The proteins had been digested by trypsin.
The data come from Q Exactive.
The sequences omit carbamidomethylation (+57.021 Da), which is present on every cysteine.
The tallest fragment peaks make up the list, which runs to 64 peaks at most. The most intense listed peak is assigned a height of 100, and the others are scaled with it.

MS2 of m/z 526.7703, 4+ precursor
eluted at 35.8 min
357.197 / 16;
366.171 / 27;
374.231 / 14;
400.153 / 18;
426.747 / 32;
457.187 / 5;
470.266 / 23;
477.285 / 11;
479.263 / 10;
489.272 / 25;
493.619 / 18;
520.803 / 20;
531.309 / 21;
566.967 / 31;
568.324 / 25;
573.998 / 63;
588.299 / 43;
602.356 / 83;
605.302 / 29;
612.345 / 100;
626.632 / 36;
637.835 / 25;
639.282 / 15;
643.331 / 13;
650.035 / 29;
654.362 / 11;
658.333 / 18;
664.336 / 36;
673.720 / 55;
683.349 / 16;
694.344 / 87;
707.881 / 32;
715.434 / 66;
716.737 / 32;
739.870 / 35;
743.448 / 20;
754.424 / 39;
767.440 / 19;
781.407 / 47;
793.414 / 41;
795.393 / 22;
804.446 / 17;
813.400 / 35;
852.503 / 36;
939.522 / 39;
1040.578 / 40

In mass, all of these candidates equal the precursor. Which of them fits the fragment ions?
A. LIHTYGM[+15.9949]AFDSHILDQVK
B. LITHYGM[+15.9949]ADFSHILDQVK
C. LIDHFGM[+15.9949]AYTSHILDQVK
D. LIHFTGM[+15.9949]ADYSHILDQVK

C, namely LIDHFGM[+15.9949]AYTSHILDQVK.

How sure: 99%
Peak assignments:
  489.272 y4
  602.356 y5
  715.434 y6
  852.503 y7
  426.747 y7(2+)
  939.522 y8
  470.266 y8(2+)
  1040.578 y9
  637.835 y11(2+)
  739.870 y13(2+)
  813.400 y14(2+)
  588.299 y15(3+)
  626.632 y16(3+)
  664.336 y17(3+)
  479.263 b4
  683.349 b6
  781.407 y14-CH4SO(2+)
  457.187 int(DHFG)